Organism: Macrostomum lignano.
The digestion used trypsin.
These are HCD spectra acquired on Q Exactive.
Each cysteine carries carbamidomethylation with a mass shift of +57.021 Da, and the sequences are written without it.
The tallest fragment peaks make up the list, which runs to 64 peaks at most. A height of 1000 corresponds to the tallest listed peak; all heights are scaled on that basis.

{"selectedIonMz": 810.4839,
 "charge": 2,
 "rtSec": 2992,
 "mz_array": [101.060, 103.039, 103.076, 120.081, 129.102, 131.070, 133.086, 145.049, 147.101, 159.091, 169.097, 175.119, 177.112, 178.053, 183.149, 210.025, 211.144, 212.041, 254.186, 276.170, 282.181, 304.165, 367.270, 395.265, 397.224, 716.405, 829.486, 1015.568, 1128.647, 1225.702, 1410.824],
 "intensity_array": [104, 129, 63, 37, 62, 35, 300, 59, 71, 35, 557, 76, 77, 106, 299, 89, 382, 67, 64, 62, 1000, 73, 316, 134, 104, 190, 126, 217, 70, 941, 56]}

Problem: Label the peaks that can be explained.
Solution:
  175.119 y1 +R
  716.405 y7
  829.486 y8 +L
  1015.568 y9 +W
  1128.647 y10 +I
  1225.702 y11 +P
  211.144 b2 +IP
  282.181 b3 +A
  395.265 b4 +L
  183.149 a2
  254.186 a3
  367.270 a4
  169.097 internal PA
  397.224 internal PIW
  159.091 W immonium

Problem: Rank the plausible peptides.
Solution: IPALPIWLANSVVAR - confident, 99%

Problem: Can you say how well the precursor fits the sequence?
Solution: The calculated m/z equals 810.4852; accordingly, the error equals -1.6 ppm.